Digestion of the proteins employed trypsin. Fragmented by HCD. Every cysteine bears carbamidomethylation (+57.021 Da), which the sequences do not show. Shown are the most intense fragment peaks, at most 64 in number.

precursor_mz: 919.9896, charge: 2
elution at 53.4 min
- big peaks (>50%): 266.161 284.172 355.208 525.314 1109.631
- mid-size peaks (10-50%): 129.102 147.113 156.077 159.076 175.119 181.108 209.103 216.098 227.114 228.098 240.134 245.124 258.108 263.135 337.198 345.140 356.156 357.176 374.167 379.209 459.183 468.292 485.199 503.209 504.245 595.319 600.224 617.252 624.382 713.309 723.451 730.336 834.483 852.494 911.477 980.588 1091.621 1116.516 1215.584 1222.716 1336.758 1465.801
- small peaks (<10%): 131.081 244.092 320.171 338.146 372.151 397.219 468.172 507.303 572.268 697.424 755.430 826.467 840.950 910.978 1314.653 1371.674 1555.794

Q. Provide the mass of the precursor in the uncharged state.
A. With 1.00728 as the proton mass, (m/z − 1.00728) × 2 = 1837.965 Da.

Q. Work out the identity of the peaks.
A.
147.113 → y1 +K
284.172 → y2 +H
355.208 → y3 +A
468.292 → y4 +I
525.314 → y5 +G
624.382 → y6 +V
723.451 → y7 +V
852.494 → y8 +E
980.588 → y9 +K
1109.631 → y10 +E
1222.716 → y11 +I
1336.758 → y12 +N
1465.801 → y13 +E
840.950 → y15²⁺ +SQ
159.076 → b2 +GT
374.167 → b4 +SQ
503.209 → b5 +E
617.252 → b6 +N
730.336 → b7 +I
1116.516 → b10 +EKE
1215.584 → b11 +V
1314.653 → b12 +V
1371.674 → b13 +G
1555.794 → b15 +IA
129.102 → y1-H2O
266.161 → y2-H2O
337.198 → y3-H2O
834.483 → y8-H2O
1091.621 → y10-H2O
228.098 → b3-H2O
356.156 → b4-H2O
485.199 → b5-H2O
600.224 → b6-NH3
713.309 → b7-NH3
131.081 → a2
910.978 → p-H2O²⁺
911.477 → p-NH3²⁺
181.108 → internal AH-CO
209.103 → internal AH
216.098 → internal SQ
244.092 → internal EN
258.108 → internal QE
345.140 → internal SQE
357.176 → internal ENI
372.151 → internal QEN
379.209 → internal GIAH
459.183 → internal SQEN

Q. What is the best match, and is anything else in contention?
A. GTSQENIEKEVVGIAHK (0.99)

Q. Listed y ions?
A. y1, y2, y3, y4, y5, y6, y7, y8, y9, y10, y11, y12, y13 and y15.